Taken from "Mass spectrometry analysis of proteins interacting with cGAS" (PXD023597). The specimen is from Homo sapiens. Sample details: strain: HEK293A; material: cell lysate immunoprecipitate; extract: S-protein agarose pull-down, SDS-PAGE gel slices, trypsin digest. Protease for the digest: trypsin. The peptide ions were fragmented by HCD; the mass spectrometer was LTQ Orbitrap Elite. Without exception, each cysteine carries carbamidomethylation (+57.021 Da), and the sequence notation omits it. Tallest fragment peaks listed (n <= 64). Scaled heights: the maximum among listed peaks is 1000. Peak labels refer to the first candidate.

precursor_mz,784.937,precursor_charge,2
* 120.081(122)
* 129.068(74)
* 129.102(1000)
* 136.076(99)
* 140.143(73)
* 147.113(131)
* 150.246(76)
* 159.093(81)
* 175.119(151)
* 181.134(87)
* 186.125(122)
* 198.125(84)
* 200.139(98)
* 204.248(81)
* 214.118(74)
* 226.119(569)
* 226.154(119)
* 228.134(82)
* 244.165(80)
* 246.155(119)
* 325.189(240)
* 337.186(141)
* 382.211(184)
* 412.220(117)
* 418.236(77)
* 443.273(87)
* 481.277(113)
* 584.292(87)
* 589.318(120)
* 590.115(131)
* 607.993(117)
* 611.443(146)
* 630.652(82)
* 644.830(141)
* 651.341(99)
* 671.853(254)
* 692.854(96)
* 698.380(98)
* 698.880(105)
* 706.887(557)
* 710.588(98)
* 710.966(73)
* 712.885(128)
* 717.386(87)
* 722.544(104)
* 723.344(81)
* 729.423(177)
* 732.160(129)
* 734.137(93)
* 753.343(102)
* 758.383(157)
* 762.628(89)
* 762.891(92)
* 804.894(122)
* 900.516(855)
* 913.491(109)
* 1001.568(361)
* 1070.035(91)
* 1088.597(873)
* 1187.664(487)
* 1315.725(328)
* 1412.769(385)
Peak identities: 120.081 [imm. F] | 129.102 [y(1)-H2O] | 136.076 [imm. Y] | 147.113 [y(1)] | 200.139 [a(2)] | 228.134 [b(2)] | 325.189 [b(3)] | 382.211 [b(4)] | 481.277 [b(5)] | 1088.597 [y(9)] | 1187.664 [y(10)]
Best match: QVPGVFLYNGHPIK [very likely]
Modified residues: none
Elemental formula: C75H113N19O18
Theoretical neutral mass: 1567.8511 Da
Matched intensity: 30%
Bonds covered: 5 of 13
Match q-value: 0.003
From protein: CST complex subunit STN1 (STN1, Q9H668)
Organism: Homo sapiens
Residues the ladder does not order: Q1-V2, F6-I13